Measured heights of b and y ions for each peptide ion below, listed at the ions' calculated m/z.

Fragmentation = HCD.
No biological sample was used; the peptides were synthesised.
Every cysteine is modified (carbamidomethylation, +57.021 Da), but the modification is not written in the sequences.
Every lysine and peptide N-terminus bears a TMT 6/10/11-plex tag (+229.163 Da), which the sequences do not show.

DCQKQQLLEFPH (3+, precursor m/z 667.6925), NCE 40
(156.0768 | 100) [y1]
(253.1295 | 42) [y2]
(345.1971 | 17) [b1]
(400.1979 | 2) [y3]
(495.7758 | 27) [b4++]
(505.2278 | 4) [b2]
(559.8051 | 30) [b5++]
(623.8344 | 87) [b6++]
(633.2864 | 5) [b3]
(680.3764 | 59) [b7++]
(736.9184 | 26) [b8++]
(801.4397 | 32) [b9++]
(874.9739 | 3) [b10++]
(990.5443 | 1) [b4]
(1246.6614 | 2) [b6]

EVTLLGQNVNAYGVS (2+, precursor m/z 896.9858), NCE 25
(425.2031 | 20) [y4]
(458.2812 | 10) [b2]
(559.3289 | 10) [b3]
(672.4130 | 50) [b4]
(785.4970 | 100) [b5]
(842.5185 | 20) [b6]
(970.5771 | 50) [b7]
(1084.6200 | 30) [b8]
(1183.6884 | 60) [b9]
(1297.7313 | 20) [b10]
(1368.7684 | 30) [b11]

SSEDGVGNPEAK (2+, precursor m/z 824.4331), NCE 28
(317.2022 | 5) [b1]
(376.2757 | 11) [y1]
(404.2343 | 2) [b2]
(447.3128 | 15) [y2]
(533.2769 | 13) [b3]
(648.3038 | 100) [b4]
(673.4082 | 24) [y4]
(705.3253 | 3) [b5]
(787.4511 | 4) [y5]
(804.3937 | 8) [b6]
(844.4726 | 10) [y6]
(861.4152 | 4) [b7]
(943.5410 | 2) [y7]
(975.4581 | 16) [b8]
(1000.5625 | 78) [y8]
(1115.5895 | 8) [y9]
(1201.5535 | 7) [b10]
(1244.6320 | 3) [y10]
(1272.5906 | 4) [b11]
(1331.6641 | 3) [y11]

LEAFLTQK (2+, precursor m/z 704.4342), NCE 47
(343.2543 | 69) [b1]
(376.2757 | 44) [y1]
(472.2969 | 100) [b2]
(504.3343 | 19) [y2]
(543.3340 | 72) [b3]
(605.3820 | 18) [y3]
(690.4024 | 39) [b4]
(718.4661 | 7) [y4]
(803.4865 | 10) [b5]
(865.5345 | 3) [y5]
(904.5341 | 2) [b6]
(936.5716 | 3) [y6]
(1065.6141 | 1) [y7]

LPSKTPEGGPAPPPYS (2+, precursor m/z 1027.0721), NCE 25
(366.1660 | 5) [y3]
(463.2187 | 19) [y4]
(560.2715 | 100) [y5]
(663.3951 | 4) [b9++]
(711.9215 | 1) [b10++]
(728.3614 | 2) [y7]
(747.4401 | 30) [b11++]
(785.3828 | 1) [y8]
(795.9664 | 16) [b12++]
(842.4043 | 2) [y9]
(844.4928 | 3) [b13++]
(884.5970 | 2) [b4]
(974.5508 | 7) [b15++]
(985.6447 | 6) [b5]
(1068.4996 | 3) [y11]
(1211.7400 | 2) [b7]
(1268.7615 | 1) [b8]
(1325.7830 | 2) [b9]
(1493.8728 | 23) [b11]

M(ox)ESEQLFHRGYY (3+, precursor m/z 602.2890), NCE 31
(182.0812 | 9) [y1]
(345.1445 | 3) [y2]
(348.1666 | 14) [y5++]
(377.2056 | 6) [b1]
(421.7008 | 16) [y6++]
(478.2429 | 8) [y7++]
(506.2482 | 18) [b2]
(542.2722 | 7) [y8++]
(558.2671 | 20) [y4]
(593.2802 | 23) [b3]
(606.7935 | 1) [y9++]
(624.3000 | 2) [b8++]
(650.3094 | 2) [y10++]
(695.3260 | 69) [y5]
(702.3506 | 3) [b9++]
(714.8307 | 2) [y11++]
(722.3228 | 46) [b4]
(730.8613 | 4) [b10++]
(812.3930 | 5) [b11++]
(842.3944 | 100) [y6]
(850.3814 | 47) [b5]
(955.4785 | 38) [y7]
(963.4655 | 13) [b6]
(1083.5370 | 7) [y8]
(1110.5339 | 3) [b7]
(1212.5796 | 1) [y9]

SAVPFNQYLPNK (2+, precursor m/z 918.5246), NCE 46
(317.2022 | 64) [b1]
(376.2757 | 22) [y1]
(388.2393 | 100) [b2]
(487.3078 | 49) [b3]
(490.3187 | 9) [y2]
(584.3605 | 1) [b4]
(587.3714 | 35) [y3]
(700.4555 | 5) [y4]
(731.4290 | 3) [b5]
(845.4719 | 4) [b6]
(863.5188 | 1) [y5]
(973.5305 | 2) [b7]

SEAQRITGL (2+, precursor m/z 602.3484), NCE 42
(132.1019 | 21) [y1]
(189.1234 | 31) [y2]
(290.1711 | 16) [y3]
(317.2022 | 28) [b1]
(401.2245 | 64) [b5++]
(446.2448 | 76) [b2]
(457.7665 | 5) [b6++]
(508.2903 | 9) [b7++]
(517.2819 | 100) [b3]
(536.8011 | 16) [b8++]
(559.3562 | 10) [y5]
(645.3405 | 57) [b4]
(687.4148 | 6) [y6]
(758.4519 | 36) [y7]
(801.4417 | 2) [b5]
(887.4945 | 15) [y8]

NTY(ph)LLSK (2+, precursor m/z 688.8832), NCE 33
(344.2131 | 100) [b1]
(376.2757 | 80) [y1]
(445.2608 | 25) [b2]
(463.3078 | 83) [y2]
(576.3918 | 49) [y3]
(801.3745 | 35) [b4]
(914.4586 | 36) [b5]
(932.5056 | 18) [y5]
(1001.4906 | 12) [b6]
(1033.5532 | 47) [y6]